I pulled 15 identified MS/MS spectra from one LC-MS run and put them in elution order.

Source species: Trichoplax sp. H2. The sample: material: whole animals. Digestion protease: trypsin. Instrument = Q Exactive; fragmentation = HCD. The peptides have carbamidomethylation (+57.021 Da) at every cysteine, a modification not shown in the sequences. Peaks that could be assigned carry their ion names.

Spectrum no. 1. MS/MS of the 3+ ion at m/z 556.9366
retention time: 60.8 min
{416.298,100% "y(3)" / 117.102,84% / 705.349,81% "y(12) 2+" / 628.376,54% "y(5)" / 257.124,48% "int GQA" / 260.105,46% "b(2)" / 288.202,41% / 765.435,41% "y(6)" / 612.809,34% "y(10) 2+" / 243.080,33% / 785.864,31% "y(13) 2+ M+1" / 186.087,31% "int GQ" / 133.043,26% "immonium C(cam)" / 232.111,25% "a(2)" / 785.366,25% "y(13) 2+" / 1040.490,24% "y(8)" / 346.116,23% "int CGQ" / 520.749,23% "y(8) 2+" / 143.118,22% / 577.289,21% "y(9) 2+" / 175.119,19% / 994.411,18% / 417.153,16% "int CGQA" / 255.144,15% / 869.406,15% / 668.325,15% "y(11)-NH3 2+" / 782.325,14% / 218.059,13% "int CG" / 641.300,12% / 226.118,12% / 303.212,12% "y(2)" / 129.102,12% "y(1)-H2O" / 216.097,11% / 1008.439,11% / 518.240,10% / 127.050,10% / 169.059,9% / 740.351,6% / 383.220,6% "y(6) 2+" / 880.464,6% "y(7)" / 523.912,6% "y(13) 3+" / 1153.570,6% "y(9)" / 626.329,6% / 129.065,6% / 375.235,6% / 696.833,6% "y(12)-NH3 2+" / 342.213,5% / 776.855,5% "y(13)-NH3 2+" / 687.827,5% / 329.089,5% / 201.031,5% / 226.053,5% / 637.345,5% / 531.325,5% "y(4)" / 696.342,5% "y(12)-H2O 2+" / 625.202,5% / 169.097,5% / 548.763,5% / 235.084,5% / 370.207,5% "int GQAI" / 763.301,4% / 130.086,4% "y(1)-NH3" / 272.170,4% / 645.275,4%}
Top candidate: VCGQAICDHPDIRK (99%)
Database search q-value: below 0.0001 | Order taken from the database: G3-Q4, R13-K14

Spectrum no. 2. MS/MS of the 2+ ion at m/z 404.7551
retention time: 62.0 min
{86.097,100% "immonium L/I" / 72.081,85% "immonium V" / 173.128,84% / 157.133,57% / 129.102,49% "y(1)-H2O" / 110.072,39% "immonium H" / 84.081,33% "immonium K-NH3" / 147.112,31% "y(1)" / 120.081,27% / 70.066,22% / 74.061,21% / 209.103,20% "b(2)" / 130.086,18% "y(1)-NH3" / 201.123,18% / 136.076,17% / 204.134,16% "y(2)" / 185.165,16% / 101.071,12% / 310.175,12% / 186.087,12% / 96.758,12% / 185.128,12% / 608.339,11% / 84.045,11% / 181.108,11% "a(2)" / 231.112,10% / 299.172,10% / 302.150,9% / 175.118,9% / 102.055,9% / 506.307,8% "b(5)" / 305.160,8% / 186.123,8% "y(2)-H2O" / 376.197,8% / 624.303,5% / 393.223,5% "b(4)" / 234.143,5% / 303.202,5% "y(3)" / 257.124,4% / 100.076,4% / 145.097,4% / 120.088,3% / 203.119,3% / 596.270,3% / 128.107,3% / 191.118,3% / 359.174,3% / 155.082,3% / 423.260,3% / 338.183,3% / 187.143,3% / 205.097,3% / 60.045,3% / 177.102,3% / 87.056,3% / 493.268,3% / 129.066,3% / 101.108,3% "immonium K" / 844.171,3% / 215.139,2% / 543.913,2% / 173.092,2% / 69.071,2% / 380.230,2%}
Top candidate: HALAIVGK (98%)
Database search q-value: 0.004 | Order taken from the database: H1-A2, L3-A4

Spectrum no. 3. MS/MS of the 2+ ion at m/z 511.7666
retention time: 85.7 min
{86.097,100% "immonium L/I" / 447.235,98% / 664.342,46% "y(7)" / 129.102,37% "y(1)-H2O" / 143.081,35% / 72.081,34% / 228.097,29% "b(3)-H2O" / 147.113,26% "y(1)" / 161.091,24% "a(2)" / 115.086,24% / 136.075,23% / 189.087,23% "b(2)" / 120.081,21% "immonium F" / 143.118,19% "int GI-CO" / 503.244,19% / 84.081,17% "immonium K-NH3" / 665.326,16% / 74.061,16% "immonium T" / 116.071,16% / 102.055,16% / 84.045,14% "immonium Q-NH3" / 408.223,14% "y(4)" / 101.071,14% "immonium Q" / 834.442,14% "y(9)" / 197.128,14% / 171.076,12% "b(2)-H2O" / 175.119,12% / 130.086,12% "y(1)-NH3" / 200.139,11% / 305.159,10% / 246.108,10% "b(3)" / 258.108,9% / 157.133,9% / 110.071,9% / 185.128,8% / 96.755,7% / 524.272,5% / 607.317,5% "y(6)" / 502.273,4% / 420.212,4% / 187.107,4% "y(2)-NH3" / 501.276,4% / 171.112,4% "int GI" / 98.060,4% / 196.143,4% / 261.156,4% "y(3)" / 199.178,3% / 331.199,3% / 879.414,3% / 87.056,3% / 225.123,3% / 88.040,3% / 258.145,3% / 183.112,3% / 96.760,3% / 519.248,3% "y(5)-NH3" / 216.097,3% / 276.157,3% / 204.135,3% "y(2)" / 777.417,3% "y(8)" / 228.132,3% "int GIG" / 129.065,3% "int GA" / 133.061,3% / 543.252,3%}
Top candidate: STGIGAQFGGK (99%)
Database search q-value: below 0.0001 | Order taken from the database: S1-T2, A6-Q7

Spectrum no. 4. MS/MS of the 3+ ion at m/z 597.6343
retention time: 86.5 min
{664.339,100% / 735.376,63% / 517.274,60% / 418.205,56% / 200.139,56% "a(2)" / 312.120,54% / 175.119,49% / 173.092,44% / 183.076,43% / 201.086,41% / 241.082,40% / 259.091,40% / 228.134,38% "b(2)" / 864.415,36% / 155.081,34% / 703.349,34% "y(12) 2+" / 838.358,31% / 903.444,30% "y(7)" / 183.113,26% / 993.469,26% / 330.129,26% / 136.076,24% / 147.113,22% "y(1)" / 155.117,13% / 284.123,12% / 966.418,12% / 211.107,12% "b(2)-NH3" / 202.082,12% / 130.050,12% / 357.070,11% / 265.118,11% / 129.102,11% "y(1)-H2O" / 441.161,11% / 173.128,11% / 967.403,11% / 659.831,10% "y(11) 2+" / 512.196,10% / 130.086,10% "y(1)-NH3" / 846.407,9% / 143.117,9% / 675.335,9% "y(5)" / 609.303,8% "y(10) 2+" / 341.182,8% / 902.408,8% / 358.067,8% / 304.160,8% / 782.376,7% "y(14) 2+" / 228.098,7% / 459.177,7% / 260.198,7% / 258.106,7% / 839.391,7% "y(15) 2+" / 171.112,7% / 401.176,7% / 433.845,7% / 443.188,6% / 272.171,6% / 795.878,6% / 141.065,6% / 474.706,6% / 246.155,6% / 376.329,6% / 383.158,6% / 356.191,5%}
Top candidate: LNSASTSNLDLENERK (99%)
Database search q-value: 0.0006 | Order taken from the database: S3-A4, S7-L9, D10-L11, E12-R15
Likely interfering peptide: EAEEAFVNER/2 at m/z 597.27, with 175.12 y(1), 201.09 b(2), 304.16 y(2), 330.13 b(3), 664.34 y(5), 735.38 y(6), 864.42 y(7)

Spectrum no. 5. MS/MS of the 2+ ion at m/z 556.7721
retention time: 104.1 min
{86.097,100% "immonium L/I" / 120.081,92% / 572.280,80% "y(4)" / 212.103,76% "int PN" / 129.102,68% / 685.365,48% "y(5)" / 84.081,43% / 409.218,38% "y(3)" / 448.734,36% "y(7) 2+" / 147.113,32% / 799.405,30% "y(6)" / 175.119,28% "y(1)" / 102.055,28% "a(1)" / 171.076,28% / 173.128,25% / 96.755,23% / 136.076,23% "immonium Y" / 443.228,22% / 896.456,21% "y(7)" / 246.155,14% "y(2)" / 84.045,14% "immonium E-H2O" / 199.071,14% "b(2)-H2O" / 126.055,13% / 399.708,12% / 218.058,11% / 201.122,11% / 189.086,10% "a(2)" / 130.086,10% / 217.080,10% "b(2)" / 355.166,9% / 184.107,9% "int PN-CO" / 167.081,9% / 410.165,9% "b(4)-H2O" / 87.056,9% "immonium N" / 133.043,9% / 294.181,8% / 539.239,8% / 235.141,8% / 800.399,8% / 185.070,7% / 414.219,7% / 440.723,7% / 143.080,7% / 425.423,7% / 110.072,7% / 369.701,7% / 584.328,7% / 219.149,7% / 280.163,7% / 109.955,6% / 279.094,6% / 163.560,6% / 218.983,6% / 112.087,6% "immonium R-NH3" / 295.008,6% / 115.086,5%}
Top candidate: ESPNLYYAR (99%)
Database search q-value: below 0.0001 | Order taken from the database: E1-S2

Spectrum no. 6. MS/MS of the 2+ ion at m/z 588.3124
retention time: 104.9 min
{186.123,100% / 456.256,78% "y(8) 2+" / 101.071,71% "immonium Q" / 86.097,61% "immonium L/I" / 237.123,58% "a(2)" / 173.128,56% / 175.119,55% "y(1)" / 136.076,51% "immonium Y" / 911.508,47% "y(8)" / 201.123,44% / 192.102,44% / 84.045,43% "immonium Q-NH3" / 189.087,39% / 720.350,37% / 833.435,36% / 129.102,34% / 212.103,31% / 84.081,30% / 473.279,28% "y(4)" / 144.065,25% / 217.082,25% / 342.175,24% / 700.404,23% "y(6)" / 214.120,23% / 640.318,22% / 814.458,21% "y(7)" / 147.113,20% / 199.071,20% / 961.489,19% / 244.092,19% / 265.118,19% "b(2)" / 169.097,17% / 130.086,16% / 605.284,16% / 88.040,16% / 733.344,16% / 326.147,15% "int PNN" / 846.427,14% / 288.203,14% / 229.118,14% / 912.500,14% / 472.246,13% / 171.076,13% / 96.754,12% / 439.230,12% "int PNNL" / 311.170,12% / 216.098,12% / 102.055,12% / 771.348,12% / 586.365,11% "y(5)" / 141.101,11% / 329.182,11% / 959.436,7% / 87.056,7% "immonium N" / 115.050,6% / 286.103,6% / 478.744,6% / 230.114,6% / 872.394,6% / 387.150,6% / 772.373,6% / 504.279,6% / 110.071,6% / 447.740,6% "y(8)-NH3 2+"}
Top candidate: YTPNNLGIQR (99%)
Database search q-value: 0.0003 | Order taken from the database: Y1-T2, G7-Q9
Likely interfering peptide: NVQLSESEIR/2 at m/z 587.81, with 214.12 b(2), 288.20 y(2), 342.18 b(3), 504.28 y(4), 720.35 y(6), 833.44 y(7), 961.49 y(8)

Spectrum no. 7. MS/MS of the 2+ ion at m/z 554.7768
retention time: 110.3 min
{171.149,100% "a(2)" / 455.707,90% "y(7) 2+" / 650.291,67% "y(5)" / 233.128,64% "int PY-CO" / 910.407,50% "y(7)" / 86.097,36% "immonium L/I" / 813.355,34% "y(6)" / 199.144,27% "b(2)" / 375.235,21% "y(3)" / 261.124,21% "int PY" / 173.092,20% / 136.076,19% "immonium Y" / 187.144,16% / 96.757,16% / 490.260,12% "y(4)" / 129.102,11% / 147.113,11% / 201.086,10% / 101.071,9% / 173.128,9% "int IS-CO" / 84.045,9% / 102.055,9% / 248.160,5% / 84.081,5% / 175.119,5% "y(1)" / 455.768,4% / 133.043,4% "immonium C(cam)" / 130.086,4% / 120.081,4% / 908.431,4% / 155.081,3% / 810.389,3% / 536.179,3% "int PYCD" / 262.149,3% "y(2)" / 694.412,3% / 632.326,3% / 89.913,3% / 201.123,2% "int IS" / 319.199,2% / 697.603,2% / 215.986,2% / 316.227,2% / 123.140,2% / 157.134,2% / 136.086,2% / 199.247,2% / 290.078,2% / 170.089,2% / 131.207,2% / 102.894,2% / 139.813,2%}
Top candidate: VVPYCDISR (99%)
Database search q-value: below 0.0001 | Order taken from the database: none

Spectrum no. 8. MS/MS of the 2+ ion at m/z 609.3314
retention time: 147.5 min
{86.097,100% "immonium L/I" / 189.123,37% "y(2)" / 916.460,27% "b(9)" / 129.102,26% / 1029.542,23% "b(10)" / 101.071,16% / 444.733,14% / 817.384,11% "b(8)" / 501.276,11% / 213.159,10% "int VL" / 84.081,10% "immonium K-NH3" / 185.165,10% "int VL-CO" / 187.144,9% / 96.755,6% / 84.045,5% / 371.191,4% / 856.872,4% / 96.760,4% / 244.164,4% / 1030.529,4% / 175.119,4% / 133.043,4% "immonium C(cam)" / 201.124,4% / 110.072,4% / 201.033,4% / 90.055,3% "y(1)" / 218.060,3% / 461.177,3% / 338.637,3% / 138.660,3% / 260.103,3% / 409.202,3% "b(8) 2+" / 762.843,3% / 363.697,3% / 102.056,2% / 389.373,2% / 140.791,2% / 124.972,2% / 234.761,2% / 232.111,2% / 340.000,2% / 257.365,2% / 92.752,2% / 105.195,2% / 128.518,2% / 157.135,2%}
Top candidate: IKDVGGSCVLVA (90%)
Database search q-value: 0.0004 | Order taken from the database: I1-C8

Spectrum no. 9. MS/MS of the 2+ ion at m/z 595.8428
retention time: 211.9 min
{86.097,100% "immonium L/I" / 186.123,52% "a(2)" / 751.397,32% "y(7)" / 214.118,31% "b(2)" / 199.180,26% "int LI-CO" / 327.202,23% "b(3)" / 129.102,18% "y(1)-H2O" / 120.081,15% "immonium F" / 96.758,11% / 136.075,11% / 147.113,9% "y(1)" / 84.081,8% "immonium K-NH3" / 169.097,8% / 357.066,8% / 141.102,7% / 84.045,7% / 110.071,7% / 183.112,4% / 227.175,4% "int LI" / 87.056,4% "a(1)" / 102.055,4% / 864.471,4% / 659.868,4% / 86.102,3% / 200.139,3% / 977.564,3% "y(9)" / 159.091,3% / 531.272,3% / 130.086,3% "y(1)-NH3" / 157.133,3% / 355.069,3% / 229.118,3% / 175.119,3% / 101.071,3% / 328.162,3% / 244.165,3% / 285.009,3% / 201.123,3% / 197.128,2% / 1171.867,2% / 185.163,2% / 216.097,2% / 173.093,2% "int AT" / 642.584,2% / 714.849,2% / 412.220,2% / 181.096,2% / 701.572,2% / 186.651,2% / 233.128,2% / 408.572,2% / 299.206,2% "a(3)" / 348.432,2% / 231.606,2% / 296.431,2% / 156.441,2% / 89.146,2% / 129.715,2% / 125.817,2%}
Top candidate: NVLIPTFSATK (90%)
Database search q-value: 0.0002 | Order taken from the database: N1-V2, P5-T10

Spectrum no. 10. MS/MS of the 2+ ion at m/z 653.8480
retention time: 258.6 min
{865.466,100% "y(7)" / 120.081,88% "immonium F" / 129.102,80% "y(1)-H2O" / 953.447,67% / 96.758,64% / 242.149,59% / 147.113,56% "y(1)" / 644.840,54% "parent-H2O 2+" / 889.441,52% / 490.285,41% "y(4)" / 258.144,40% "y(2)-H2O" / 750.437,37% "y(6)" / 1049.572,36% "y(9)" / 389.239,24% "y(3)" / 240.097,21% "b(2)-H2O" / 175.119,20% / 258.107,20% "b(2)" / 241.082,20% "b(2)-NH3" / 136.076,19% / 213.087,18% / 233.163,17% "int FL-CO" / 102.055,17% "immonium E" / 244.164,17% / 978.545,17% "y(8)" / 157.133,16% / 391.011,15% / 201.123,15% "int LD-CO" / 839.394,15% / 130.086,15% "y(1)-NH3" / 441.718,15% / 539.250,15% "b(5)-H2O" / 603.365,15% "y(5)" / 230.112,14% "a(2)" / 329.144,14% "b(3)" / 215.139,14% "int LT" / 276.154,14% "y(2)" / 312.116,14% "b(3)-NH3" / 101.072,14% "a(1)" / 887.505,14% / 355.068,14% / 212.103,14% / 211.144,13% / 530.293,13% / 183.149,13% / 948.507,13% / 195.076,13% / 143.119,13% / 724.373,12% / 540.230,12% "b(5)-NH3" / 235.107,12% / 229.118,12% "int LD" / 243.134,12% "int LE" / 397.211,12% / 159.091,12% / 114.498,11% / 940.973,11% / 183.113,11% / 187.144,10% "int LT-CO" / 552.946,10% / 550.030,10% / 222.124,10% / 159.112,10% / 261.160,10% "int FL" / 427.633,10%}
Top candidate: QEALDFLTLEK (99%)
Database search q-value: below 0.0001 | Order taken from the database: Q1-E2

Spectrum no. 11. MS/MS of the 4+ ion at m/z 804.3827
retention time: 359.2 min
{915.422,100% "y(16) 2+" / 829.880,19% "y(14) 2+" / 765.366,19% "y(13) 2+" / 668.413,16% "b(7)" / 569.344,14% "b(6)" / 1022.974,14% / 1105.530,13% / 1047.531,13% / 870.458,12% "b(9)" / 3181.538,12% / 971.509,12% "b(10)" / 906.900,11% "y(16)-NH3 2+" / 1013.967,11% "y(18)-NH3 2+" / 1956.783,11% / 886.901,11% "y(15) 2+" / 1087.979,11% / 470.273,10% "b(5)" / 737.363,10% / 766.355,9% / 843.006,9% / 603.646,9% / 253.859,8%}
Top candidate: KGANVVVSDTAEDVGNETTAEFQKEFGESR (90%)
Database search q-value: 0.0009 | Order taken from the database: K1-V5, S8-D9, A11-V14, T18-R30

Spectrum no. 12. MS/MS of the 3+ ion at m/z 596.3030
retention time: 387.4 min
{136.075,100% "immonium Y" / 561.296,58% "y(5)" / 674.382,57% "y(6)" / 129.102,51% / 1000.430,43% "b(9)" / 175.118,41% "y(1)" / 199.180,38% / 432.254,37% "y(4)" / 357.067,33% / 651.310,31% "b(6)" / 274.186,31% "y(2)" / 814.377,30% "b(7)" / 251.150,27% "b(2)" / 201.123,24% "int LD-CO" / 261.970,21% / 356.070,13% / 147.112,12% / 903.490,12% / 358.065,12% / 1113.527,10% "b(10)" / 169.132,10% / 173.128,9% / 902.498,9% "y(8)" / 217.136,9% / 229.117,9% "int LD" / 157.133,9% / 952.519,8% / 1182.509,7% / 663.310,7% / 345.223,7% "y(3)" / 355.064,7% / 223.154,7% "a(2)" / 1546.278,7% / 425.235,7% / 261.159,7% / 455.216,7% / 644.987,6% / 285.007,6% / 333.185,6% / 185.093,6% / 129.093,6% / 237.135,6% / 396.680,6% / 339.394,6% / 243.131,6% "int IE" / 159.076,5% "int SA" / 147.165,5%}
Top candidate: HLGLDDYADIIESAVR (99%)
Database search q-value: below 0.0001 | Order taken from the database: H1-L2, G3-D6

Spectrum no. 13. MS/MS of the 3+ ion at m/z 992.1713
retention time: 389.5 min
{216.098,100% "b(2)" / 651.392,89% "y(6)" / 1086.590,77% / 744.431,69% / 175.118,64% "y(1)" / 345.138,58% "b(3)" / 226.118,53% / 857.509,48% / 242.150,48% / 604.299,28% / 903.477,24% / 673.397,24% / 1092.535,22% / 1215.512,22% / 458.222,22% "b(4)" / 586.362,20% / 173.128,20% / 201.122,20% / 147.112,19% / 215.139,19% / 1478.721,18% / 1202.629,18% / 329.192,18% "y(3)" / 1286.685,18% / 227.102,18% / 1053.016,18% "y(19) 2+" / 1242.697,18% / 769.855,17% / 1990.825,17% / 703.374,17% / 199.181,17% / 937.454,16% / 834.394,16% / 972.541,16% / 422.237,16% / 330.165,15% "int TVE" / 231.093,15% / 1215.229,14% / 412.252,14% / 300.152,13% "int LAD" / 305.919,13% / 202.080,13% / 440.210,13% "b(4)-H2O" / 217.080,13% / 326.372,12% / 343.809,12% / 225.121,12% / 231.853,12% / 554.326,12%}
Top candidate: SQELLADIIDNNDGTFTVEFTPPKPGR (90%)
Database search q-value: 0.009 | Order taken from the database: S1-Q2, L5-I8, I9-T21, P22-K24, P25-G26

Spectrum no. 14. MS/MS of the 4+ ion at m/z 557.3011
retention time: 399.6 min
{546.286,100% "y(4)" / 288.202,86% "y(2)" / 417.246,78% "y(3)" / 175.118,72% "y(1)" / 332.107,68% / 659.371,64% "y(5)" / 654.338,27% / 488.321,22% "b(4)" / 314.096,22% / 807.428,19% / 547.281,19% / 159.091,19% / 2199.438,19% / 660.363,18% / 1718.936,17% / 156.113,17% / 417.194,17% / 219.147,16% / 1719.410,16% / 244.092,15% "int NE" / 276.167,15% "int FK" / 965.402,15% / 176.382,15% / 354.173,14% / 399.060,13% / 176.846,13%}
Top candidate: KIFVFDGLFKNEELEELR (90%)
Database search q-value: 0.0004 | Order taken from the database: K1-V4, F5-E13

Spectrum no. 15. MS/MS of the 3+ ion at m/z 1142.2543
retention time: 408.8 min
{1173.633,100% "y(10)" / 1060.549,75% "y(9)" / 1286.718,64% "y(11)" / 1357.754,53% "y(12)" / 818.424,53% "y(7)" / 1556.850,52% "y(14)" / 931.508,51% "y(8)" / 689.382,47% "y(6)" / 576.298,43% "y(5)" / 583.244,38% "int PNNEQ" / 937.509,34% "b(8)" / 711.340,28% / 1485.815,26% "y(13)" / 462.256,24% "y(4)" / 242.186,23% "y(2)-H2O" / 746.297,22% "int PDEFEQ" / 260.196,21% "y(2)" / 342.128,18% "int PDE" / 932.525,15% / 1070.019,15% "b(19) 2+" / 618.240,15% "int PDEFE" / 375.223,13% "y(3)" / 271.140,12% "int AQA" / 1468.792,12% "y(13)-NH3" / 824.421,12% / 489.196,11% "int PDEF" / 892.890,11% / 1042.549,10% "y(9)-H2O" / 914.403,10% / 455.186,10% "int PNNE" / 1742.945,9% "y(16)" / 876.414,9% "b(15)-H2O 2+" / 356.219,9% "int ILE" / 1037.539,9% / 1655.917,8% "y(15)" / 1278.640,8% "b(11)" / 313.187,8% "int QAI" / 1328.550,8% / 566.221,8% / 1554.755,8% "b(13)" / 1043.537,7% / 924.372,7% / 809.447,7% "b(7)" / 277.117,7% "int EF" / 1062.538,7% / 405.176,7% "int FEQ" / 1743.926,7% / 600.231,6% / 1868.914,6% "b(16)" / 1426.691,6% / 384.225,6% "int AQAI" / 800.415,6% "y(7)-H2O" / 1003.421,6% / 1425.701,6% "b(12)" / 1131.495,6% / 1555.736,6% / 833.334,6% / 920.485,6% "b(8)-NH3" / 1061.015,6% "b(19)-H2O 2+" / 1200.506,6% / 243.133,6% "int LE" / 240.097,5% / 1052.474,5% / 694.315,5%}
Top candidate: ILKPNNEQPDEFEQSVAQAILELELNSDLK (99%)
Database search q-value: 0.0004 | Order taken from the database: I1-E7, P9-E11, L29-K30